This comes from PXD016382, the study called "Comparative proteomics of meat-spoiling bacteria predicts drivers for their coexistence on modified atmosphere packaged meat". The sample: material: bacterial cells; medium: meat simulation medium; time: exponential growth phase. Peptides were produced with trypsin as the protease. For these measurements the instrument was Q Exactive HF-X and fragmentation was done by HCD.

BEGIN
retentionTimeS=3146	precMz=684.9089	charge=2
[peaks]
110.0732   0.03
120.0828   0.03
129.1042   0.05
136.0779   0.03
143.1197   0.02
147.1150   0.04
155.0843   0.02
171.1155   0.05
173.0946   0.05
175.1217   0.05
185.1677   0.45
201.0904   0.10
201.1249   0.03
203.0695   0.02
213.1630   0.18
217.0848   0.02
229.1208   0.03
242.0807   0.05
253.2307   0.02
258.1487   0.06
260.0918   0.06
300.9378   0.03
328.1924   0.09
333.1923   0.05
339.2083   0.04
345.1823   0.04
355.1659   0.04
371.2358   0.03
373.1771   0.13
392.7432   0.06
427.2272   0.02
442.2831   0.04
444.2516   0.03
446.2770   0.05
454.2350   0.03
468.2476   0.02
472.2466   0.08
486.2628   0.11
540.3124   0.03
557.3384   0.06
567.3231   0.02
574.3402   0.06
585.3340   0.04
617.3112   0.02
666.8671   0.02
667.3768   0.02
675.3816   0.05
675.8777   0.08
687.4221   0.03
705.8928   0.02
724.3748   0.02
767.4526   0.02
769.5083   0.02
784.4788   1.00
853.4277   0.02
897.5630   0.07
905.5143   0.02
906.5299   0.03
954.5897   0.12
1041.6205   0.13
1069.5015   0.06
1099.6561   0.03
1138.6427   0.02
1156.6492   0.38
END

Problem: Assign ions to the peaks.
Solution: y1 at 175.1217; y3 at 333.1923; y4 at 446.2770; y5 at 574.3402; y6 at 687.4221; y7 at 784.4788; y7^2+ at 392.7432; y8 at 897.5630; y9 at 954.5897; y10 at 1041.6205; y11 at 1156.6492; b2 at 213.1630; b3 at 328.1924; b5 at 472.2466; b6 at 585.3340; y7-NH3 at 767.4526; y11-H2O at 1138.6427; b5-H2O at 454.2350; b6-H2O at 567.3231; b9-H2O at 905.5143; a2 at 185.1677; a5 at 444.2516; a6 at 557.3384; internal-GL-CO at 143.1197; internal-GL at 171.1155; internal-LS at 201.1249; internal-DS at 203.0695; internal-DSG-H2O at 242.0807; internal-SGL at 258.1487; internal-DSG at 260.0918; internal-PIQ at 339.2083; internal-DSGL at 373.1771

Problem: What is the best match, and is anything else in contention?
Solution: LVDSGLPIQLSAR (firm)

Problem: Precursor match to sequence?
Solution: The m/z should be 684.8959 in theory, so the error is +19.0 ppm.